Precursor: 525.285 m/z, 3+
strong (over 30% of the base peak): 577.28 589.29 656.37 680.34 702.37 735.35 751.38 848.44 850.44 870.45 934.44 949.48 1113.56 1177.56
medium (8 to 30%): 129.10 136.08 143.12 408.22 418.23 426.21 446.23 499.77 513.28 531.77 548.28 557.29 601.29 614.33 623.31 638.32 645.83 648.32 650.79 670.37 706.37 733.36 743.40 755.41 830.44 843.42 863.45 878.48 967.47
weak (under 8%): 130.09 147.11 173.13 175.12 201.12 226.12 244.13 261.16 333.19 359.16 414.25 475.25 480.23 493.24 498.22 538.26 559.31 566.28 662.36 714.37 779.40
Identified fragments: y1+ +K at 147.11, y2+ +W at 333.19, y3+ +M(ox) at 480.23, y4+ +P at 577.28, y7+ +DNK at 934.44, y8++ +K at 531.77, y9+ +D at 1177.56, y9++ at 589.29, y10++ +I at 645.83, y11++ +L at 702.37, b12++ at 714.37, y1-H2O+ at 129.10, y1-NH3+ at 130.09, y4-CH4SO+ at 513.28, y7-CH4SO+ at 870.45, y8-CH4SO++ at 499.77, y9-CH4SO++ at 557.29, y11-CH4SO++ at 670.37, y12-NH3++ at 743.40, a2+ at 143.12, DKD internal at 359.16
Rank 1: AVLIDKDNKPM(ox)WK, 99%
Modifications: oxidation on M11
Chemical formula: C71H116N18O20S
Theoretical neutral mass: 1572.8334 Da
Share of listed intensity explained: 34%
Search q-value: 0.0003
Protein: 3-hydroxyisobutyryl-CoA hydrolase (PPAR00522_LOCUS14719, A0A7S0YNW8)
Position in protein: 346-358
Measured neutral mass: 1572.833 Da
Likely interfering peptide: VTLSTEGVDK [z=2] - b2+ at 201.12, y4+ at 418.23, y6+ at 648.32, y7+ at 735.35, y8+ at 848.44, y9+ at 949.48

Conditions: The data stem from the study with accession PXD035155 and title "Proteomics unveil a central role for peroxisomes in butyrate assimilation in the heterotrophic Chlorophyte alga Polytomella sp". This sample is of Polytomella sp. SAG 198.80 origin. Sample details: strain: SAG 198.80; material: cells; medium: HBP medium with butyrate (1 gC/L); time: exponential growth phase. Enzyme used for proteolysis: trypsin. The mass spectrometer was Q Exactive HF.